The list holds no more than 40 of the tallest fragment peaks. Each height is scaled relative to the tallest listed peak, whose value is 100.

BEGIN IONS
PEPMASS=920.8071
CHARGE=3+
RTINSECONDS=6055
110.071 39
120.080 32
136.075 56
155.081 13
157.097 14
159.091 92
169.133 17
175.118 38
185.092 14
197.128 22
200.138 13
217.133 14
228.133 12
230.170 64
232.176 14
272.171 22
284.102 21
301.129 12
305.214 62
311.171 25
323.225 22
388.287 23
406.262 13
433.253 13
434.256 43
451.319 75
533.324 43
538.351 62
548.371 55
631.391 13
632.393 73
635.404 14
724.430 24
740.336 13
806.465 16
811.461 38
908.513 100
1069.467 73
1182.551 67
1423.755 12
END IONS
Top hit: TGPFAEHSNQLWNISAVPSWSK[TMTpro]
Confidence in the match: 0.90
Alternatives: nothing close
Chemical formula: C120[13C]7H187N31[15N]2O36; Theoretical neutral mass: 2759.3992 Da; Mass error: +0.1 ppm; Backbone bonds with an ion: 8 of 21; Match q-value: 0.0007; Precursor neutral mass: 2759.399 Da
Interpreted peaks: 451.319 [y1+] | 538.351 [y2+] | 724.430 [y3+] | 811.461 [y4+] | 908.513 [y5+] | 740.336 [b7+] | 1069.467 [b10+] | 1182.551 [b11+] | 228.133 [a3+] | 155.081 [GP internal] | 157.097 [PS-CO internal] | 169.133 [VP-CO internal] | 185.092 [PS internal] | 197.128 [VP internal] | 301.129 [WN internal] | 110.071 [immonium H] | 120.080 [immonium F] | 159.091 [immonium W] | 305.214 [whole tag]

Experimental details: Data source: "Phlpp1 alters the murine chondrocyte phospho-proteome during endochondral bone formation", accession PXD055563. The sample is from Mus musculus. The sample: material: chondrocytes; extract: total protein (unenriched); fraction: 10. Digest: trypsin. MS used: Orbitrap Fusion Lumos.